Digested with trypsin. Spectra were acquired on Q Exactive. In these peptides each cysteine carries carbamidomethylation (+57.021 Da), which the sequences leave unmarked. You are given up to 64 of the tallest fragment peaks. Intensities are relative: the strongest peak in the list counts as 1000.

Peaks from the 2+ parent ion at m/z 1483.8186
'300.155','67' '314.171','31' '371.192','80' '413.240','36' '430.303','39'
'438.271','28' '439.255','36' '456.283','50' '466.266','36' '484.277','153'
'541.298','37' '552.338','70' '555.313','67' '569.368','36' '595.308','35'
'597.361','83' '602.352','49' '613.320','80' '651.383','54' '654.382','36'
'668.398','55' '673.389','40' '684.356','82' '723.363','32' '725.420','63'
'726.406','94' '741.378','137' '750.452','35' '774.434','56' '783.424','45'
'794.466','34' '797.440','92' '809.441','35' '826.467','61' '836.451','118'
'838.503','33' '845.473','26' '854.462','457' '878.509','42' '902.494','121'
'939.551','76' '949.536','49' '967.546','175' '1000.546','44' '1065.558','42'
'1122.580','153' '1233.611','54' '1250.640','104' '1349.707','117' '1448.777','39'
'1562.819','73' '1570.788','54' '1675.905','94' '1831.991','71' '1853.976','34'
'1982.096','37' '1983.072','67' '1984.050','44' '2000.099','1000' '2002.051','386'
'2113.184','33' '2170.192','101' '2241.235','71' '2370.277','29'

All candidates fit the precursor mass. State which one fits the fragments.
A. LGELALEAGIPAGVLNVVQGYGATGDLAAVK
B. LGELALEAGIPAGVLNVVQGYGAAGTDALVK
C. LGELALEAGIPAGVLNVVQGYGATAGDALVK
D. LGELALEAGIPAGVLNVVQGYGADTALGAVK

C
Matched fragment ions of the b and y series: 26 for A, 26 for B, 28 for C and 25 for D.

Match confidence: 0.99
Ions assigned: y4 430.303, y6 602.352, y7 673.389, y8 774.434, y9 845.473, y10 902.494, y11 1065.558, y12 1122.580, y13 1250.640, y14 1349.707, y15 1448.777, y16 1562.819, y17 1675.905, y19 1831.991, y21 2000.099, y21^2+ 1000.546, y22 2113.184, y23 2170.192, y24 2241.235, y25 2370.277, b3 300.155, b4 413.240, b5 484.277, b6 597.361, b7 726.406, b8 797.440, b9 854.462, b10 967.546, y13-17 1233.611, y21-17 1983.072, b5-18 466.266, b9-18 836.451, b10-18 949.536, a5 456.283, a6 569.368, a9 826.467, a10 939.551, int ELA 314.171, int GELA 371.192, int PAGVL 438.271, y21-17 M+1 1984.050